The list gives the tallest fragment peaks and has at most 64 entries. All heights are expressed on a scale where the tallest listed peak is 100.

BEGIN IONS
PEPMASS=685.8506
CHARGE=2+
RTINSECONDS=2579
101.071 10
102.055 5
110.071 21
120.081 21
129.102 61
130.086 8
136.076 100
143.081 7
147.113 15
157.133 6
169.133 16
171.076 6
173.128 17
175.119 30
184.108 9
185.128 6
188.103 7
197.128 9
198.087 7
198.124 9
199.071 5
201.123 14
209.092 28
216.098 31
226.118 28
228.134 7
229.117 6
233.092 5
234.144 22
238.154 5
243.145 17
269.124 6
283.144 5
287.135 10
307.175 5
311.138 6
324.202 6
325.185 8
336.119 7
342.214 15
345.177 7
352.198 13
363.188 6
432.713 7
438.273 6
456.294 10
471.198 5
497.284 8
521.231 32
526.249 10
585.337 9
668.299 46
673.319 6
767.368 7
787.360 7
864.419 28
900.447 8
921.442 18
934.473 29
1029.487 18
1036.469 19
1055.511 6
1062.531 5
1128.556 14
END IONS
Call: NKVELNFYESK [secure]
PTMs: none | Elemental formula: C62H95N15O20 | Monoisotopic mass: 1369.6878 Da | Intensity explained: 41% | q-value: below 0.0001 | Order taken from the database: N1-K2
Marked peaks:
  102.06 immonium E
  120.08 immonium F
  129.10 y1-H2O
  130.09 y1-NH3
  136.08 immonium Y
  147.11 y1
  226.12 b2-NH3
  234.14 y2
  243.15 b2
  324.20 b3-H2O
  325.19 b3-NH3
  342.21 b3
  345.18 y3-H2O
  363.19 y3
  526.25 y4
  673.32 y5
  787.36 y6
  900.45 y7
  1029.49 y8
  1128.56 y9

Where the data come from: Organism: Drosophila melanogaster. Proteins were subjected to digestion with trypsin. Peptides were fragmented with HCD and the spectra were recorded on Q Exactive.